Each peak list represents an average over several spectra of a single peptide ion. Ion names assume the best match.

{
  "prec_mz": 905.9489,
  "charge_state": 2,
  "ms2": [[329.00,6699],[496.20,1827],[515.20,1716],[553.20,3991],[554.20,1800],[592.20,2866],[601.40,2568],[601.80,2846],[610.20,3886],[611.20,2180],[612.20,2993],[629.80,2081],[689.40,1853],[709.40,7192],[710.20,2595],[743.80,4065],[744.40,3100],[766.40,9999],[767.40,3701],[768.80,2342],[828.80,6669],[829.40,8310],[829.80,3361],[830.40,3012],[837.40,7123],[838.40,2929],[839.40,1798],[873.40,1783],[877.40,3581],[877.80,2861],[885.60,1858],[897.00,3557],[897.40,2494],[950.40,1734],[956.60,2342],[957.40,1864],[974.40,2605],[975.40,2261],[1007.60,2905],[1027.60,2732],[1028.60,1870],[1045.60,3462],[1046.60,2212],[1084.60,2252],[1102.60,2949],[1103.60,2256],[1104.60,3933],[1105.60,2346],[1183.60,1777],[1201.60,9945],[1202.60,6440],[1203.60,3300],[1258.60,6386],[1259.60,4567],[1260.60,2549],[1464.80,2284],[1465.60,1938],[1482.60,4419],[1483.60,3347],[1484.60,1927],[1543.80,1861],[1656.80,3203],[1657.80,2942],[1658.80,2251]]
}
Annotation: 329.00 = y3 | 515.20 = y5 | 612.20 = y6 | 709.40 = y7 | 766.40 = y8 | 837.40 = y9 | 950.40 = y10 | 1007.60 = y11 | 1104.60 = y12 | 1201.60 = y13 | 601.80 = y13++ | 1258.60 = y14 | 629.80 = y14++ | 1656.80 = y18 | 829.40 = y18++ | 877.40 = y19++ | 553.20 = b6 | 610.20 = b7 | 974.40 = b11 | 1045.60 = b12 | 1102.60 = b13 | 1482.60 = b17 | 1183.60 = y13-H2O | 592.20 = b7-H2O | 689.40 = b8-H2O | 897.00 = precursor-H2O++ | 554.20 = b6 13C | 767.40 = y8 13C | 838.40 = y9 13C | 1046.60 = b12 13C | 1103.60 = b13 13C | 1105.60 = y12 13C | 1202.60 = y13 13C | 1259.60 = y14 13C | 1483.60 = b17 13C | 1657.80 = y18 13C
Peptide candidates:
1. GPPGPM(ox)GPPGLAGPPGEPGR, 98%
Calculated mass: 1809.8832 Da
Matched intensity: 67%
Order taken from the database: P3-M6, G16-E17, P18-R20

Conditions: The sample derives from Danio rerio. Fragmentation method: CID. Fragment masses are of low resolution, good to about 0.5 m/z.